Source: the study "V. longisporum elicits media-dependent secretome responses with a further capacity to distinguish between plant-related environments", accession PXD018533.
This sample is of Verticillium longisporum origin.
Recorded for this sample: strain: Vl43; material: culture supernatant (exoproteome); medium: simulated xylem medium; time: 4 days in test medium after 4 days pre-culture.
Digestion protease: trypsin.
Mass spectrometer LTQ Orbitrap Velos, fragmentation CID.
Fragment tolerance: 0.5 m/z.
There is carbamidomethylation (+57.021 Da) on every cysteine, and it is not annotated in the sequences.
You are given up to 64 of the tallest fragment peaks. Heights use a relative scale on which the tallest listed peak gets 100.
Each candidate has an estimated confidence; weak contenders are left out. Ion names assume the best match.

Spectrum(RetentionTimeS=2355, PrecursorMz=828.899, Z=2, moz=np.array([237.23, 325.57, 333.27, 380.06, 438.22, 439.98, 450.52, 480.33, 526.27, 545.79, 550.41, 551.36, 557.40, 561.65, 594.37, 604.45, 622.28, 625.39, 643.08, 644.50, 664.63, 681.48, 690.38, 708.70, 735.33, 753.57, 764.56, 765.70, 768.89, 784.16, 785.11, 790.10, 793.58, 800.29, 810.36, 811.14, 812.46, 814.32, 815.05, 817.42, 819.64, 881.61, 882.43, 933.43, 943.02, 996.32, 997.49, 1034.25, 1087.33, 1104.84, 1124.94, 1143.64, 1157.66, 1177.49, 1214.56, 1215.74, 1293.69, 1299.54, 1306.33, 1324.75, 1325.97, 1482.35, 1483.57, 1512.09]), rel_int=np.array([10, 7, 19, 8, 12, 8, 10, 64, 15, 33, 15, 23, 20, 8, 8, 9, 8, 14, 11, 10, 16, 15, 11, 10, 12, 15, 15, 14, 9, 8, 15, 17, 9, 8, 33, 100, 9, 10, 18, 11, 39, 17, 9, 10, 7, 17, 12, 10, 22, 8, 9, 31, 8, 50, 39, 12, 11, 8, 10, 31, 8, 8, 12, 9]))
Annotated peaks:
m/z 333.27: y3 +SAR
m/z 480.33: y4 +F
m/z 551.36: y5 +A
m/z 753.57: y7 +TT
m/z 881.61: y8 +Q
m/z 996.32: y9 +D
m/z 1143.64: y10 +M[Oxidation]
m/z 1214.56: y11 +A
m/z 664.63: y12(2+) +L
m/z 1177.49: b11
m/z 1324.75: b12 +F
m/z 819.64: precursor-H2O(2+)
m/z 882.43: y8 M+1
m/z 997.49: y9 M+1
m/z 1215.74: y11 M+1
Putative peptide: DTLLAM[Oxidation]DQTTAFSAR (0.50) / DTILAM[Oxidation]DQTTAFSAR (0.50)
I/L variants: identical fragment masses.
Neutral mass: 1655.783 Da